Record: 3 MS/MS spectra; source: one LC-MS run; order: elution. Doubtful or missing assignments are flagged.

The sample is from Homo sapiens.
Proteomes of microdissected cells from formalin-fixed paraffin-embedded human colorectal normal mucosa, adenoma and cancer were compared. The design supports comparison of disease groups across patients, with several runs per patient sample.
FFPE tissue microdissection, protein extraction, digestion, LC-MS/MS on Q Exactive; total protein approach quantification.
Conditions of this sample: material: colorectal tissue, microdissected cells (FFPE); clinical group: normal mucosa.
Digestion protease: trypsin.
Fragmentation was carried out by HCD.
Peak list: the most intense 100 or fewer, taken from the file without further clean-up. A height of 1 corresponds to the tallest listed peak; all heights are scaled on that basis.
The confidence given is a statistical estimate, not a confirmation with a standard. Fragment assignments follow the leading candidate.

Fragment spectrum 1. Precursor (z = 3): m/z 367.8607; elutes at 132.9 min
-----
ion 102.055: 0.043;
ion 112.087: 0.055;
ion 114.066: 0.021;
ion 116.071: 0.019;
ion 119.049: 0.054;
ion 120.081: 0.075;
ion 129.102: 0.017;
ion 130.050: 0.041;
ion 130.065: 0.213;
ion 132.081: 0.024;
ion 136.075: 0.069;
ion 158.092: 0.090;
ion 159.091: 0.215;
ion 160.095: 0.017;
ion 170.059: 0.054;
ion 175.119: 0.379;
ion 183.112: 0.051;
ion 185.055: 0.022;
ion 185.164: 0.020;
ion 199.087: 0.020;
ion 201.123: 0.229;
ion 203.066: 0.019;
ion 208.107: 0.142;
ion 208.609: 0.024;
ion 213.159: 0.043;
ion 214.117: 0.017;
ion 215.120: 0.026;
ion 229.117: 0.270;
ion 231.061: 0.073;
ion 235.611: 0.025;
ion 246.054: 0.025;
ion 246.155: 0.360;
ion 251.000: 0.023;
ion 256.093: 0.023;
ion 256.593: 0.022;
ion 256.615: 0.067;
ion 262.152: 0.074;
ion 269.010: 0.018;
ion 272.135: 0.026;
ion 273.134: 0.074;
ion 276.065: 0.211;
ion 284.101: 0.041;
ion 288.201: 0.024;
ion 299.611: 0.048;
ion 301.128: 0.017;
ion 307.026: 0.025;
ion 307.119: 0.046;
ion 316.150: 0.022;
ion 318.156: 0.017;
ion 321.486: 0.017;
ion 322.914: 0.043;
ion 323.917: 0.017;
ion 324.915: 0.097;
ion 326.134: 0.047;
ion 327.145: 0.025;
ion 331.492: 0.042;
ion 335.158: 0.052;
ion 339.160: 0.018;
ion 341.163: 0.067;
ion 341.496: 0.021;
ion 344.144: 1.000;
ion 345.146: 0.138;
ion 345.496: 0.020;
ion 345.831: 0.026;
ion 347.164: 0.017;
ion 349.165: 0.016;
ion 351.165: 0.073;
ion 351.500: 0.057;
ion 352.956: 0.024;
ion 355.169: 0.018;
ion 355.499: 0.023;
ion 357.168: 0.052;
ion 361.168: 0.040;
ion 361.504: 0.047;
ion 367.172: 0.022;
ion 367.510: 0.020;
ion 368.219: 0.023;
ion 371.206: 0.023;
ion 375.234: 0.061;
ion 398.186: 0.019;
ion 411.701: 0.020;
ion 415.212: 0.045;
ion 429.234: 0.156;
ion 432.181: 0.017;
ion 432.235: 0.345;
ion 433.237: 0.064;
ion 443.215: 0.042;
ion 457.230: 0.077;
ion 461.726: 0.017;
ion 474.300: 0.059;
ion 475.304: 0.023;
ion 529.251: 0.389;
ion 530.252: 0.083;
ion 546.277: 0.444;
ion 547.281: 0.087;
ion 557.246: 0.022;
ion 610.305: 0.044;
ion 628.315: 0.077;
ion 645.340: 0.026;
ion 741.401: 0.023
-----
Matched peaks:
b3: 344.144
y4: 546.277
y4-NH3: 529.251
y1: 175.119
y2: 246.155
y3: 432.235
b2: 229.117
a2: 201.123
Imm-W: 159.091
a4: 429.234
y3-NH3^2: 208.107
b3 M+1: 345.146
y1-NH3: 158.092
y4 M+1: 547.281
y4-NH3 M+1: 530.252
b4: 457.230
y5-NH3: 628.315
internal NW-CO: 273.134
internal DD: 231.061
y3 M+1: 433.237
Imm-R-NH3: 112.087
b3-H2O: 326.134
y3-NH3: 415.212
internal LV: 213.159
internal DDLV: 443.215
y5: 645.340
y3-NH3^2 M+1: 208.609
y6-NH3: 741.401
y6-NH3^2: 371.206
a3: 316.150
internal LV-CO: 185.164
internal DD-CO: 203.066
internal VN: 214.117
Imm-W M+1: 160.095
internal NW: 301.128
Candidates:
1. LDDLVNWAR [firm]
Molecular formula: C49H76N14O15
Mass error: -1.1 ppm
Source protein: NADH dehydrogenase [ubiquinone] iron-sulfur protein 7, mitochondrial (NDUFS7, O75251)
Protein's organism: Homo sapiens

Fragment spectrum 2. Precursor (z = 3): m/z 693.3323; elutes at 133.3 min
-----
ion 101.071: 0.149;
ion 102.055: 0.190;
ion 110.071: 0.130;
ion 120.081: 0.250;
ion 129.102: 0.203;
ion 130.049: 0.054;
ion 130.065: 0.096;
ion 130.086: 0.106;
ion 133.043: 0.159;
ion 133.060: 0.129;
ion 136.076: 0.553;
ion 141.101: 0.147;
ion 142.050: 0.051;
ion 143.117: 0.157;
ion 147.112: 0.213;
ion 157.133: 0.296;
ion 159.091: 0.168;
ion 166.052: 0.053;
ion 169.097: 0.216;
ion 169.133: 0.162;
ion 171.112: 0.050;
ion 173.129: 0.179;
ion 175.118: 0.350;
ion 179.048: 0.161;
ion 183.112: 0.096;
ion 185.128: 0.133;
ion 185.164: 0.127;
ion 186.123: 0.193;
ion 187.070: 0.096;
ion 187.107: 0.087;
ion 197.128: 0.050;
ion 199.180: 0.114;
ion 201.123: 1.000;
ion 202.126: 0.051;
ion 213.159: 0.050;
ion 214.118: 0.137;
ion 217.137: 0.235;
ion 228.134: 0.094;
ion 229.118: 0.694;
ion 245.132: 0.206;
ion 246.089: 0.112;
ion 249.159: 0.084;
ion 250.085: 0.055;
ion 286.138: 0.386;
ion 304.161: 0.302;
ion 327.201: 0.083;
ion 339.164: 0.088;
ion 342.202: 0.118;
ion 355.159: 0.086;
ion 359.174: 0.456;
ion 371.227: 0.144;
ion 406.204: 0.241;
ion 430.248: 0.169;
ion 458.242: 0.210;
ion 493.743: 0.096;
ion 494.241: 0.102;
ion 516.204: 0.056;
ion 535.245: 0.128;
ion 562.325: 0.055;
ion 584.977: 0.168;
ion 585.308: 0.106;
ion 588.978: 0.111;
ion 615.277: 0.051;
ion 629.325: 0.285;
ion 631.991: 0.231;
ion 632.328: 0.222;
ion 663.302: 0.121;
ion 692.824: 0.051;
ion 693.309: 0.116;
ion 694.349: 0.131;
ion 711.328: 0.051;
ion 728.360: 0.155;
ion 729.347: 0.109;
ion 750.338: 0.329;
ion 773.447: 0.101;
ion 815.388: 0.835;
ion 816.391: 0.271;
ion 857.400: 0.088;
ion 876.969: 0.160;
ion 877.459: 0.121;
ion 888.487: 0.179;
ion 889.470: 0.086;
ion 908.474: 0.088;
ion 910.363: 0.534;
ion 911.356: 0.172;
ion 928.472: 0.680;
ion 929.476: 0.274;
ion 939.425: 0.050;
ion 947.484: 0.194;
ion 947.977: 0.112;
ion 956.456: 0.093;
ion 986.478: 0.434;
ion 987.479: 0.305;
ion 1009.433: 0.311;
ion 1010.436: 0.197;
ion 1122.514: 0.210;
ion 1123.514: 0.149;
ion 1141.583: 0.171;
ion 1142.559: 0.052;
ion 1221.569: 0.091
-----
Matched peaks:
a2: 201.123
b2: 229.118
a9: 928.472
y8: 910.363
y1: 175.118
y7: 750.338
y9: 1009.433
a9 M+1: 929.476
y4: 406.204
y10: 1122.514
y9 M+1: 1010.436
Imm-E: 102.055
Imm-C(cam): 133.043
Imm-Q: 101.071
y10 M+1: 1123.514
y5: 535.245
y6: 663.302
b3: 342.202
b7: 729.347
b9: 956.456
y11: 1221.569
b8: 857.400
b7-H2O: 711.328
a2 M+1: 202.126
b9-NH3: 939.425
Candidates:
1. DILSN[+0.9840]GQQVLVC[+57.0215]SQEGSSR [fair]
2. DILSNGQ[+0.9840]QVLVC[+57.0215]SQEGSSR [speculative]
3. DILSNGQQ[+0.9840]VLVC[+57.0215]SQEGSSR [speculative]
Source protein: ATP-dependent (S)-NAD(P)H-hydrate dehydratase (NAXD, Q8IW45)
Protein's organism: Homo sapiens

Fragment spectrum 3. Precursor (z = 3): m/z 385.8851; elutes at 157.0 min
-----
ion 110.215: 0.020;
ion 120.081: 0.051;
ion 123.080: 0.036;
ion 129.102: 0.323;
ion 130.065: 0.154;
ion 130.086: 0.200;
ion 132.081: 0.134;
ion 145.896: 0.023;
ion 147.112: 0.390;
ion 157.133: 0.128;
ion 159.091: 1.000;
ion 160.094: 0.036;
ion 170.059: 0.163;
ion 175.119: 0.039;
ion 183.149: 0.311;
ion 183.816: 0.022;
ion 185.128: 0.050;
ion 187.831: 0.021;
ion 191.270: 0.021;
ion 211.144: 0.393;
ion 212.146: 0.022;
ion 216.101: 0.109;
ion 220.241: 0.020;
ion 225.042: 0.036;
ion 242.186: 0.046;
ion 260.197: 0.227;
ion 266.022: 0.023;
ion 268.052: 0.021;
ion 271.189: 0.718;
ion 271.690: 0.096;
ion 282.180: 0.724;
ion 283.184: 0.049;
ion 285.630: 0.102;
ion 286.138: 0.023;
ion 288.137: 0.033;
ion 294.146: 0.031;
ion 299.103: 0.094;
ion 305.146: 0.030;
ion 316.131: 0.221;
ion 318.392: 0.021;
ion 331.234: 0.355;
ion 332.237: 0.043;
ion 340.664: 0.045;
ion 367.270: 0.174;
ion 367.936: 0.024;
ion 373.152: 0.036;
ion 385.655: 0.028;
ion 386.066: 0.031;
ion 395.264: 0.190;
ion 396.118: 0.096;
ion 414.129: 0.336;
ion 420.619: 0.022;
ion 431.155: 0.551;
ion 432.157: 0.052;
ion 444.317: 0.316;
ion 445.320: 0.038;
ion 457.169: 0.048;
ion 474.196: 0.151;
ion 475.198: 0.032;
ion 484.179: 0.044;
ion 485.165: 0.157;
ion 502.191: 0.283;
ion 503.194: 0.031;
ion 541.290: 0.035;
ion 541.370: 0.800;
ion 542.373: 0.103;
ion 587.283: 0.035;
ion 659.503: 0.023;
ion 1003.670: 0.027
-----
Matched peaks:
Imm-W: 159.091
y5: 541.370
internal AIP: 282.180
y5^2: 271.189
b3: 431.155
internal IP: 211.144
y1: 147.112
y3: 331.234
y1-H2O: 129.102
y4: 444.317
internal IP-CO: 183.149
b4: 502.191
y2: 260.197
b2: 316.131
y1-NH3: 130.086
internal AIPL: 395.264
a4: 474.196
internal AI-CO: 157.133
y5 M+1: 542.373
y5^2 M+1: 271.690
b3 M+1: 432.157
internal AI: 185.128
internal AIP M+1: 283.184
y2-H2O: 242.186
b4-H2O: 484.179
y3 M+1: 332.237
y4 M+1: 445.320
Imm-W M+1: 160.094
a2: 288.137
a4 M+1: 475.198
b4 M+1: 503.194
internal IP M+1: 212.146
Candidates:
1. WEDAIPLALK [firm]
Molecular formula: C55H86N12O15
Mass error: -0.1 ppm
Source protein: Leukotriene A-4 hydrolase (LTA4H, P09960)
Protein's organism: Homo sapiens